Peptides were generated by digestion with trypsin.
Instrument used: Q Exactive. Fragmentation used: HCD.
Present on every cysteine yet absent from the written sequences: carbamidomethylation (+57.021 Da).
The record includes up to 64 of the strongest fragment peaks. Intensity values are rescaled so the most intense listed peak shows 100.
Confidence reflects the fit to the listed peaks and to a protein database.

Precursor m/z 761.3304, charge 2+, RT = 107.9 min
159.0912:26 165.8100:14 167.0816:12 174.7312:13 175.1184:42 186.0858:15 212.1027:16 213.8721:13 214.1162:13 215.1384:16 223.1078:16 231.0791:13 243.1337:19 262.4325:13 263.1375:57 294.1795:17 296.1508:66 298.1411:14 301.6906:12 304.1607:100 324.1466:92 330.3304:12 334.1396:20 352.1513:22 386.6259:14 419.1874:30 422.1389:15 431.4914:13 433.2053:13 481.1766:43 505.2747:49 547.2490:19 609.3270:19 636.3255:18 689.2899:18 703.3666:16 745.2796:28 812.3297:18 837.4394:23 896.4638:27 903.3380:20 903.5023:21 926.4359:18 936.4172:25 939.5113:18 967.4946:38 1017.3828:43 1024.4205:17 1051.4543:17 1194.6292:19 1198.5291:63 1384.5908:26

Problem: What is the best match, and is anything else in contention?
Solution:
1. HWFDMGENPNFK	99%

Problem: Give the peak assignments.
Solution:
m/z 159.0912: imm. W
m/z 294.1795: y2
m/z 296.1508: a2
m/z 324.1466: b2
m/z 505.2747: y4
m/z 903.3380: b7
m/z 936.4172: y8
m/z 1017.3828: b8
m/z 1051.4543: y9
m/z 1198.5291: y10
m/z 1384.5908: y11

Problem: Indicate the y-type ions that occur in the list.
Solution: y2, y4, y8, y9, y10 and y11.